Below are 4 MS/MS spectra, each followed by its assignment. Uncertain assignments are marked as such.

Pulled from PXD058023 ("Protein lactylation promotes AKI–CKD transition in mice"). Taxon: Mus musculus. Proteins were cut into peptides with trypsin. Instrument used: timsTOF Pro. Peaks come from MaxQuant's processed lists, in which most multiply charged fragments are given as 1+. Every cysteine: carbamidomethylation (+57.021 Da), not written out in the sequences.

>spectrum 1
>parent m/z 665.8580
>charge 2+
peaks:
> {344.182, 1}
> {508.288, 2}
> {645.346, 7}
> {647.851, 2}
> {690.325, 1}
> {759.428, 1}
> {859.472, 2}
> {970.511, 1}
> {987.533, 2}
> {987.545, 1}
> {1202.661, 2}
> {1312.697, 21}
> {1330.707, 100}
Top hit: EK(hib)QTIHSVFR
Match confidence: 0.40
Next best: none in contention
Marked peaks:
508.288 y4
645.346 y5
859.472 y7
987.533 y8
344.182 b2
970.511 y8-NH3
1330.707 p

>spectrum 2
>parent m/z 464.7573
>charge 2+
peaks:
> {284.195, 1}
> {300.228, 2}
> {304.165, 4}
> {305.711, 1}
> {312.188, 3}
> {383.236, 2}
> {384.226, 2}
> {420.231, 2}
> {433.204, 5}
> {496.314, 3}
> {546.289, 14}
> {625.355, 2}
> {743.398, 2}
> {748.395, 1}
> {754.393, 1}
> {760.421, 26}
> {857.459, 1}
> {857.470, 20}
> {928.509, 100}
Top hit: APK(hib)LEER
Match confidence: 0.90
Next best: none in contention
Formula: C40H69N11O14
Mass error: -2.7 ppm
Source protein: Glutaredoxin-3 (Glrx3, Q9CQM9)
Marked peaks:
304.165 y2
433.204 y3
546.289 y4
760.421 y5
857.470 y6
496.314 b4
625.355 b5
754.393 b6
743.398 y5-NH3
420.231 y6-H2O^2
928.509 p

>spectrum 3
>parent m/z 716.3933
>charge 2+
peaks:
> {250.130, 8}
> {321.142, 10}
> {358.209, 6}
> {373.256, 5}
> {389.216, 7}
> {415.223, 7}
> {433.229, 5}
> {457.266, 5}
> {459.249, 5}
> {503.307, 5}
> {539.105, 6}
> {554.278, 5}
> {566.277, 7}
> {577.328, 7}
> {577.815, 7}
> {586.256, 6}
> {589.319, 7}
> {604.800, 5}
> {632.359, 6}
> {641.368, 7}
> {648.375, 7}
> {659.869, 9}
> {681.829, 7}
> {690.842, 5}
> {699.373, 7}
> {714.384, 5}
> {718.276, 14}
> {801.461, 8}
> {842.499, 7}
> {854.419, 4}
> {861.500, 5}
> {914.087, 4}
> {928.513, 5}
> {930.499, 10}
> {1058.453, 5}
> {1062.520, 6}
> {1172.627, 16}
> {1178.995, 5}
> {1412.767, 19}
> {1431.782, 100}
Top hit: LFQLEK(hib)ATGNPK
Match confidence: 0.40
Next best: none in contention
Marked peaks:
358.209 y3
415.223 y4
801.461 y7
930.499 y8
389.216 b3
577.815 y10-NH3^2
1431.782 p

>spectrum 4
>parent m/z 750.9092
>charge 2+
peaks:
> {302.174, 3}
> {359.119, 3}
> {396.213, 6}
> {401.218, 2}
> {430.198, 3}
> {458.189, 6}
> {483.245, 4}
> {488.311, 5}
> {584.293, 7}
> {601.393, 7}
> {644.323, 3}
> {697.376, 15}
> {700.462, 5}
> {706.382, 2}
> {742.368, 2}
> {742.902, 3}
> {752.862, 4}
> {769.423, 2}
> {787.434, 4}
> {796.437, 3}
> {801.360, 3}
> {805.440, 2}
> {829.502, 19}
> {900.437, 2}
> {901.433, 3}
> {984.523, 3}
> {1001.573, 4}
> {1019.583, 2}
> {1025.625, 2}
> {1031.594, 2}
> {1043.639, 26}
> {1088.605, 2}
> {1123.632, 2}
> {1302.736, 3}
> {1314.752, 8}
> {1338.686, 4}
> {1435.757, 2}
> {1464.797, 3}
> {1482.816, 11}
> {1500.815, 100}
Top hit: GEDGVK(hib)EVLDILK
Match confidence: 0.90
Next best: none in contention
Formula: C66H113N15O24
Mass error: -3.0 ppm
Source protein: 2-Hydroxyacid oxidase 2 (Hao2, Q9NYQ2)
Marked peaks:
488.311 y4
601.393 y5
700.462 y6
829.502 y7
1043.639 y8
1314.752 y11
359.119 b4
458.189 b5
801.360 b7
900.437 b8
1025.625 y8-H2O
1500.815 p